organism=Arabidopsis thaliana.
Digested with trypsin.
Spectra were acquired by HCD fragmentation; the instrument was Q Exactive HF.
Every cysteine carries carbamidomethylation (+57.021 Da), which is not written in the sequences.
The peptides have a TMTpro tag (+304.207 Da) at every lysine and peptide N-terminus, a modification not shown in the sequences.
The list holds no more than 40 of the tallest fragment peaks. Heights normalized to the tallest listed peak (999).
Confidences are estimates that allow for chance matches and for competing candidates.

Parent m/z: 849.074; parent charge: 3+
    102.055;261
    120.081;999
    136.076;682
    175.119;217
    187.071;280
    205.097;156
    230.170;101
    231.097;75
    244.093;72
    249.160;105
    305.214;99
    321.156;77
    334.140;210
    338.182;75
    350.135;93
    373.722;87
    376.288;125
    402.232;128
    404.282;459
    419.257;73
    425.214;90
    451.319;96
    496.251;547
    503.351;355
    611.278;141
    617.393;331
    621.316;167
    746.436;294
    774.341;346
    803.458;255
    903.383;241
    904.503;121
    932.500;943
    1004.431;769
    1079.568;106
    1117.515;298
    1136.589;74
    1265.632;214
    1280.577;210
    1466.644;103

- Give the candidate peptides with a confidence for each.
  1. VVNEGEFGEYITEYDASYR [0.99]

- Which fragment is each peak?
  immonium F 120.081, b6 932.500, y8 1004.431, immonium Y 136.076, y4 496.251, b1 404.282, b2 503.351, y6 774.341, b3 617.393, y9 1117.515, b4 746.436, int. EG 187.071, immonium E 102.055, b5 803.458, y7 903.383, y1 175.119, b9 1265.632, y10 1280.577, int. GEF 334.140, int. FG 205.097, y5 611.278, a1 376.288, a6 904.503, b7 1079.568, y12 1466.644, whole tag 305.214, int. GEY 350.135, y3 425.214, y2-NH3 321.156, int. TE 231.097, y2 338.182, b8 1136.589, int. NE 244.093

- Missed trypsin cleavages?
  No site was missed.

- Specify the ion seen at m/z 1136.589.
  m/z 1136.589 corresponds to b8, i.e. the first 8 residues (VVNEGEFG), charge 1+.

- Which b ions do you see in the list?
  b1, b2, b3, b4, b5, b6, b7, b8 and b9.

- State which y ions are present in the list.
  y1, y2, y3, y4, y5, y6, y7, y8, y9, y10 and y12.